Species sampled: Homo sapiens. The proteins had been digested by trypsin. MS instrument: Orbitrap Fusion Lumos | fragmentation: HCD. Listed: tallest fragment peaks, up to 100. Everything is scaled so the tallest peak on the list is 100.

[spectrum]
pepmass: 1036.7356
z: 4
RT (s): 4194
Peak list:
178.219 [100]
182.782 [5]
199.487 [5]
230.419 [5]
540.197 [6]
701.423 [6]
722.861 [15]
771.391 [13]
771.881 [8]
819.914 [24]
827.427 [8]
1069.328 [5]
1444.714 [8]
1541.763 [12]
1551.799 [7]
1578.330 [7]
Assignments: 827.427 -> y6+ | 1444.714 -> y11+ | 722.861 -> y11++ | 1541.763 -> y12+ +P | 771.391 -> y12++ | 819.914 -> y13++ +P
Peptide matches:
  AAEAAASAYYNPGNPHNVYMPTSQPPPPPYYPPEDK[GG]K - 55%
Precursor neutral mass: 4142.913 Da